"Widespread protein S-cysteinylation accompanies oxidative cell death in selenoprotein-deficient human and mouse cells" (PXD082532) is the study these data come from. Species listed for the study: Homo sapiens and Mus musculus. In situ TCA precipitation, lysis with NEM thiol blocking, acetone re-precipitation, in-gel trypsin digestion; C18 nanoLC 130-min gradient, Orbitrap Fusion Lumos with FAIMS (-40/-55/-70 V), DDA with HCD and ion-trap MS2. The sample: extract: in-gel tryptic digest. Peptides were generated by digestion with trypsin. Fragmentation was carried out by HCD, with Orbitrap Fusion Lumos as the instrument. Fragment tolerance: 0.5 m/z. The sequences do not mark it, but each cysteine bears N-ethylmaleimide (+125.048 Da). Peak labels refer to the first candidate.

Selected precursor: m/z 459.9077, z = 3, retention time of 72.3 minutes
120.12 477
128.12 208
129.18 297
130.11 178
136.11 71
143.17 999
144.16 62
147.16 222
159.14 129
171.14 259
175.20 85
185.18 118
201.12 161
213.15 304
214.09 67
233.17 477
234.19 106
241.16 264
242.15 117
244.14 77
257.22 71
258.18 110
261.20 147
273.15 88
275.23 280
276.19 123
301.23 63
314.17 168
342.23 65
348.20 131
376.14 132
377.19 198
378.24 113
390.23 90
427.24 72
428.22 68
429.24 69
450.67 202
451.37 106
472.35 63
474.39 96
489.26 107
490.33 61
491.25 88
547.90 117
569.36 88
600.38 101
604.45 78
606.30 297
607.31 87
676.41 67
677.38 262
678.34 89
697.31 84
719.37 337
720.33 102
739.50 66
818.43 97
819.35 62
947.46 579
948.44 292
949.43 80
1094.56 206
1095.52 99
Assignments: 147.16 y1 +K, 275.23 y2 +K, 390.23 y3 +D, 606.30 y5 +SE, 719.37 y6 +L, 947.46 y7 +C, 474.39 y7++, 1094.56 y8 +F, 547.90 y8++, 604.45 y9++ +L, 171.14 b2 +AV, 257.22 y2-H2O, 258.18 y2-NH3, 143.17 a2, 120.12 imm F, 607.31 y5 13C, 720.33 y6 13C, 948.44 y7 13C, 1095.52 y8 13C
Proposed peptides: {"AVLFCLSEDKK": "99%"}
Modifications: only the fixed ones
Calculated monoisotopic mass: 1376.7010 Da
Share of listed intensity explained: 45%
Bonds covered: 8 of 10
Precursor neutral mass: 1376.701 Da